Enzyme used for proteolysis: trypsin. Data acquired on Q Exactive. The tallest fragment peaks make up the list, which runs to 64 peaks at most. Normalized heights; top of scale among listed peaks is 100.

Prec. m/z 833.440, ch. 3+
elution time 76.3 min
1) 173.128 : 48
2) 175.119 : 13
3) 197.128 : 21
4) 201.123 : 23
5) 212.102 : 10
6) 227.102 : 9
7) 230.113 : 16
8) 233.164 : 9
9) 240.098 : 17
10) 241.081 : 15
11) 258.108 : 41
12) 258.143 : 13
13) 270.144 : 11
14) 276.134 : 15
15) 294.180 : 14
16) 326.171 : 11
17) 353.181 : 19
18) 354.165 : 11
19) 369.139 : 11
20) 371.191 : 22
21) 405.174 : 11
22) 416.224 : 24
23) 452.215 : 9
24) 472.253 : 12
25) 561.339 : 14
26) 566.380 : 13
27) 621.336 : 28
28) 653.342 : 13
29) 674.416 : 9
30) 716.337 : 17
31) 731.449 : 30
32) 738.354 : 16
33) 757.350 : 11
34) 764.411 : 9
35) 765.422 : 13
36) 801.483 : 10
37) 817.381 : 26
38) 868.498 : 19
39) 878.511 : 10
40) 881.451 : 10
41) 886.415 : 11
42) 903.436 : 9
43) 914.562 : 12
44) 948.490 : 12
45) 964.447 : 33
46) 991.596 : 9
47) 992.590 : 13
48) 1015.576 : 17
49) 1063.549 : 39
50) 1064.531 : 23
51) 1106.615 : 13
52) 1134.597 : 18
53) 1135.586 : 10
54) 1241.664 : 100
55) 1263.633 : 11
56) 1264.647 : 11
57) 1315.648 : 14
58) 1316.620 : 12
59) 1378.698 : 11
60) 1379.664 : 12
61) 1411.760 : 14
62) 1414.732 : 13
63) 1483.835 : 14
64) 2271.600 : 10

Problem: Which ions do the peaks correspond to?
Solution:
ion	m/z
y2	294.180
y5	561.339
y6	674.416
y7	731.449
y8	868.498
y9	1015.576
y11	1241.664
y11^2	621.336
y13	1411.760
b2	258.108
b3	371.191
b7	903.436
b2-H2O	240.098
b2-NH3	241.081
b3-H2O	353.181
b3-NH3	354.165
b6-H2O	757.350
a2	230.113
int VPE	326.171
int FQE	405.174

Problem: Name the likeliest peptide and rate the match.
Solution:
  QEIFQEQLAAVPEFHGLGPLFK | 99%